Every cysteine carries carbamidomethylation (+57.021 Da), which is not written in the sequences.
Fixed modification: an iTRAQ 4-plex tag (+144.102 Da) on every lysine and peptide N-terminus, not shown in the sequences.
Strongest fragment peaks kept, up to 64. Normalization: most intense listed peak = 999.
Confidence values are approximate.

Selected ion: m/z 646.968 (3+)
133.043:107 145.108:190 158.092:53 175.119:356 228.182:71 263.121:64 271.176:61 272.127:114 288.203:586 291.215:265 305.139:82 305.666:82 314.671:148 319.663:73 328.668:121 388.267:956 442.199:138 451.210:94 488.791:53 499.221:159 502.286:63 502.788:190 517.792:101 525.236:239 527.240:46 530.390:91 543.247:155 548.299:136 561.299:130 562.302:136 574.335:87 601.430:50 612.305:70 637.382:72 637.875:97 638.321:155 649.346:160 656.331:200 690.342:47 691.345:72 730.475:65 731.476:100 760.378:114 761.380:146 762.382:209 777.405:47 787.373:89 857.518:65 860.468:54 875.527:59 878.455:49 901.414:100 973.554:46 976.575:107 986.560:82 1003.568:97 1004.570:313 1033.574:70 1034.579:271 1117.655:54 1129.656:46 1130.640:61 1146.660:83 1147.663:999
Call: CHTIMNCTQTCPK
Match confidence: firm, 99%
Also possible: none
Mods: only the fixed ones
Chemical formula: C72[13C]6H131N23[15N]2O24S4
Intensity explained: 39%
Cleavages seen: 12 of 12
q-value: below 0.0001
Source protein: Succinate dehydrogenase [ubiquinone] iron-sulfur subunit, mitochondrial (Sdhb, Q9CQA3)
Residues: 245-257
Taxon: Mus musculus
Peak annotations: 388.267 is y2+, 291.215 is y1+, 525.236 is b3-H2O+, 656.331 is b4+, 145.108 is intact tag, 649.346 is y4+, 543.247 is b3+, 638.321 is b4-H2O+, 442.199 is b2+, 548.299 is y3+, 328.668 is b4++, 272.127 is b3++, 760.378 is y5-NH3+, 133.043 is C(cam) immonium, 901.414 is b6+, 451.210 is b6++, 787.373 is b5+, 305.139 is b1+, 319.663 is b4-H2O++, 263.121 is b3-H2O++, 878.455 is y6+, 777.405 is y5+

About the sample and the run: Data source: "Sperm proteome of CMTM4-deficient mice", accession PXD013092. The sample analysed here came from Mus musculus. Experimental condition: material: sperm; itraq mix: Cmtm4 knockout and wild type. Proteins were digested with trypsin. The experiment used Q Exactive as its mass spectrometer.